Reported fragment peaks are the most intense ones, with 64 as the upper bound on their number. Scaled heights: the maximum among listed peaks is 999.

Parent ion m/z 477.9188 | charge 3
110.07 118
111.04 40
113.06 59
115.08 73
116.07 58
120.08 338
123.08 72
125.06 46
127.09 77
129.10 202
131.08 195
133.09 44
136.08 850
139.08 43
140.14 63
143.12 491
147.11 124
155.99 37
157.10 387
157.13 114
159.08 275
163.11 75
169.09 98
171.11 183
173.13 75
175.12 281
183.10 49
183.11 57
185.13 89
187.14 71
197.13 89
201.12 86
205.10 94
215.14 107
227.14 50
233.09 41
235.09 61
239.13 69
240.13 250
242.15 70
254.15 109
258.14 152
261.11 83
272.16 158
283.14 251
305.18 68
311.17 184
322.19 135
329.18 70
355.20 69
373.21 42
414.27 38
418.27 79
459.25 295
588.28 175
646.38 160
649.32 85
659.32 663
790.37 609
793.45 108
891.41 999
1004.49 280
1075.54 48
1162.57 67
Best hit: VGLSALTMAEHFR
Reliability: very high
Modifications: none | Elemental formula: C63H102N18O18S | Precursor error: +0.4 ppm | Matched intensity: 70% | Bond coverage: 11 of 12 | Protein match: ATP synthase subunit beta (atpD, Q31KS4) | Protein positions: 239-251 | Taxon: Synechococcus elongatus | Neutral mass: 1430.735 Da | Residues the ladder does not order: V1-G2
Ion assignments: 110.07 [imm H]; 120.08 [imm F]; 129.10 [a2]; 131.08 [internal-SA-CO]; 143.12 [internal-GL-CO]; 157.10 [b2]; 157.13 [internal-AL-CO]; 159.08 [internal-SA]; 171.11 [internal-GL]; 173.13 [internal-LS-CO]; 175.12 [y1]; 183.11 [internal-LS-H2O]; 185.13 [internal-AL]; 187.14 [internal-LT-CO]; 197.13 [internal-LT-H2O]; 201.12 [internal-LS]; 205.10 [internal-TM-CO]; 215.14 [internal-LT]; 233.09 [internal-TM]; 240.13 [internal-GLS-H2O]; 254.15 [internal-LSA-H2O]; 258.14 [internal-GLS]; 272.16 [internal-LSA]; 322.19 [y2]; 329.18 [internal-GLSA]; 373.21 [internal-SALT]; 459.25 [y3]; 588.28 [y4]; 659.32 [y5]; 790.37 [y6]; 891.41 [y7]; 1004.49 [y8]; 1075.54 [y9]; 1162.57 [y10]

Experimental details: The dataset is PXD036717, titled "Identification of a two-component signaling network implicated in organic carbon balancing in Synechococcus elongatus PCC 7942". The sample comes from Synechococcus elongatus PCC 7942 = FACHB-805. Conditions of this sample: strain: PCC 7942; material: cells; genotype: sucrose export strain (CscB-SPS); extract: streptavidin-enriched biotinylated proteins; comparison: RpaA-APEX2 bait versus parent strain without fusion. Proteins were subjected to digestion with trypsin. Source instrument: Q Exactive. Fragments with a clear isotope pattern were recalculated as singly charged ions.